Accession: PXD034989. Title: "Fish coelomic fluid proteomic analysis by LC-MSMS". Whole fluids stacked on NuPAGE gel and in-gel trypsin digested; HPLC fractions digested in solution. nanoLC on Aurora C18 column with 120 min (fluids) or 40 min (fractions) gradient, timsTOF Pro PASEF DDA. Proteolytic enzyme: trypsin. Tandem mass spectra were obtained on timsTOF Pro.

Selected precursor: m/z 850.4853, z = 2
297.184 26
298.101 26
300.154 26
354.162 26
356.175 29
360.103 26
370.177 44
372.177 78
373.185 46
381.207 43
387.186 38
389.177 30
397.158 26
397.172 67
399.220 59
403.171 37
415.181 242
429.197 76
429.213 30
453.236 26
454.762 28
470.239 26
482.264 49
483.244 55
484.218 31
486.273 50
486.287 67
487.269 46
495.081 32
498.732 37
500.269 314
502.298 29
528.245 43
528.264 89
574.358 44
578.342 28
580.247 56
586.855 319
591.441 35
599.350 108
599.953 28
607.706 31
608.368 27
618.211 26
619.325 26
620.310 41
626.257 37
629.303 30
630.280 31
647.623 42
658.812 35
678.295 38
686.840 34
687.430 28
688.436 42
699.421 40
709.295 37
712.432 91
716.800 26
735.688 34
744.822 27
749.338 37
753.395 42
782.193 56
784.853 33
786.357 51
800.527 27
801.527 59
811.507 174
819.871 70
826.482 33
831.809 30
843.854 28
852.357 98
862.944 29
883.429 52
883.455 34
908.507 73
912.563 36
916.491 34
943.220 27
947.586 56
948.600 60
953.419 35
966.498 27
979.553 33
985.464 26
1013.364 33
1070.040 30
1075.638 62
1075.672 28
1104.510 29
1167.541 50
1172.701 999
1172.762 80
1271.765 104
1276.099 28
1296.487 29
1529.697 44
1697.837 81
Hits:
#1 IEEGVPQFLILVTGGK	99%
Modified residues: none | Molecular formula: C79H130N18O23 | Theoretical neutral mass: 1698.9556 Da | Backbone bonds with an ion: 8 of 15 | Neutral mass: 1698.956 Da | Residues whose order the peaks leave open: I1-E3, L11-K16
Ion assignments: 1172.701 y11; 586.855 y11 2+; 500.269 a5; 415.181 int(EEGV); 599.350 int(PQFLI); 1271.765 y12; 712.432 int(PQFLIL); 528.264 b5; 372.177 b3; 429.197 b4; 1075.638 y10; 947.586 y9; 883.429 b8-NH3; 373.185 int(PQF); 574.358 y6; 502.298 int(QFLI); 687.430 y7; 578.342 y11-NH3 2+; 800.527 y8; 354.162 b3-H2O